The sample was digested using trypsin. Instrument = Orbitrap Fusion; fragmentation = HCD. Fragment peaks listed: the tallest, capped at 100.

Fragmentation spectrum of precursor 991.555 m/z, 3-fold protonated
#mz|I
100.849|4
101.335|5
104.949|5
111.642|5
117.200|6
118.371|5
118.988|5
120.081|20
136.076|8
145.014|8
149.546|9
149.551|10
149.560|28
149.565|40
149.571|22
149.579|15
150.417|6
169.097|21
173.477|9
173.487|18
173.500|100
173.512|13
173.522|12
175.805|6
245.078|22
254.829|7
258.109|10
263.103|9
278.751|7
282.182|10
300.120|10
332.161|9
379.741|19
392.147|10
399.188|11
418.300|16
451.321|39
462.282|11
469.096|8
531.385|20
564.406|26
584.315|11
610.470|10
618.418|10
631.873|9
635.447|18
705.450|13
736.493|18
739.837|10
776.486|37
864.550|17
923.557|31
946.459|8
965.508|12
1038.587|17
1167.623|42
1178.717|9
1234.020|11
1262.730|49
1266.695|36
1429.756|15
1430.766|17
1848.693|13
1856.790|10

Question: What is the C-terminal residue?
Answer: The residue is lysine (K).

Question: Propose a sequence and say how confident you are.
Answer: [+304.2071]-LLSSAFDEVYPALPSDVQTAIK[+304.2071] (firm)

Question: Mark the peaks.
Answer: {"imm. F": 120.081, "imm. Y": 136.076, "int(PA)": 169.097, "int(DE)": 245.078, "int(FD)": 263.103, "int(PAL)": 282.182, "int(PSD)": 300.120, "int(YPA)": 332.161, "int(FDE)": 392.147, "int(PSDV)": 399.188, "b1": 418.300, "y1": 451.321, "b2": 531.385, "y2": 564.406, "b3": 618.418, "y9 2+": 631.873, "y3": 635.447, "b4": 705.450, "y4": 736.493, "b5": 776.486, "y5": 864.550, "b6": 923.557, "b7": 1038.587, "b8": 1167.623, "y9": 1262.730, "b9": 1266.695, "b10": 1429.756, "b10 iso1": 1430.766}

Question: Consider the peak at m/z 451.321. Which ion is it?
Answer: m/z 451.321 represents y1, namely the last residue (K), charge 1+.